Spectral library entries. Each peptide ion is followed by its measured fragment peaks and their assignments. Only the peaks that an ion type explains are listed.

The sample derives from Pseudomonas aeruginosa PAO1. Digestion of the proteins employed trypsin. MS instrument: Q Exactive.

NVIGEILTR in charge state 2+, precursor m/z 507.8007
- mz: 158.092, int: 18 = y1-NH3
- mz: 159.076, int: 11 = int GE-CO
- mz: 171.112, int: 25 = int IG
- mz: 175.119, int: 93 = y1
- mz: 186.123, int: 999 = a2
- mz: 187.071, int: 22 = int GE
- mz: 214.118, int: 376 = b2
- mz: 215.139, int: 15 = int LT
- mz: 259.139, int: 44 = y2-NH3
- mz: 276.166, int: 39 = y2
- mz: 300.154, int: 112 = int IGE
- mz: 309.191, int: 12 = b3-H2O
- mz: 327.202, int: 54 = b3
- mz: 372.223, int: 45 = y3-NH3
- mz: 389.249, int: 57 = y3
- mz: 413.238, int: 46 = int IGEI
- mz: 502.333, int: 150 = y4
- mz: 631.376, int: 64 = y5
- mz: 670.384, int: 14 = y6-H2O
- mz: 688.396, int: 664 = y6
- mz: 783.469, int: 13 = y7-H2O
- mz: 784.459, int: 21 = y7-NH3
- mz: 801.480, int: 894 = y7
Probability correct: 99%